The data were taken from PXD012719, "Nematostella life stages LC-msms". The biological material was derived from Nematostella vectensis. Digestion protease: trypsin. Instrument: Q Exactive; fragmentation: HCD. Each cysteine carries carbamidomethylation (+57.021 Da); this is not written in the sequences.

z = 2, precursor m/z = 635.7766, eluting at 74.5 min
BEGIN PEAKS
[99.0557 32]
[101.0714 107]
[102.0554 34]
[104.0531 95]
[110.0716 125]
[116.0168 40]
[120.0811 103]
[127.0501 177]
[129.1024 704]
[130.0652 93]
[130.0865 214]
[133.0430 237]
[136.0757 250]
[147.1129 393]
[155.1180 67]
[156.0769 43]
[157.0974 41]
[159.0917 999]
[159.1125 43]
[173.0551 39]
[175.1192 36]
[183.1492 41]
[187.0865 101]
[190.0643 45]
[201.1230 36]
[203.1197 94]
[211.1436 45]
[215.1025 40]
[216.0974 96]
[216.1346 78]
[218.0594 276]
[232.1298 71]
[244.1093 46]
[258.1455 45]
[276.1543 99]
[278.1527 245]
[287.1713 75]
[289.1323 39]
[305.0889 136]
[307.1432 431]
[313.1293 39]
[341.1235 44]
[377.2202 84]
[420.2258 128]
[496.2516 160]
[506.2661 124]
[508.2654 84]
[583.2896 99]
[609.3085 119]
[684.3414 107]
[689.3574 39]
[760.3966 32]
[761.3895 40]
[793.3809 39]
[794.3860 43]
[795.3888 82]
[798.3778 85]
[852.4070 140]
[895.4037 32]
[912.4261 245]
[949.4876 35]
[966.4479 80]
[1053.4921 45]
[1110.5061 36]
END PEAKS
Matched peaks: y1 +K = 147.1129, y2 +M = 278.1527, y3 +V = 377.2202, y4 +M = 508.2654, y5 +T = 609.3085, y6 +W = 795.3888, y7 +G = 852.4070, y8 +N = 966.4479, y9 +S = 1053.4921, y10 +G = 1110.5061, b2 +CG = 218.0594, b3 +S = 305.0889, y1-H2O = 129.1024, y1-NH3 = 130.0865, a1 = 133.0430, a2 = 190.0643, GW internal = 244.1093, immonium M = 104.0531, immonium W = 159.0917
Interpretation: CGSNGWTMVMK - high, 90%
Modifications: only the fixed ones
Molecular formula: C52H83N15O16S3
Monoisotopic mass: 1269.5304 Da
Intensity explained: 52%
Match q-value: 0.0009
Cleavage: one end was not made by the enzyme
Order taken from the database: none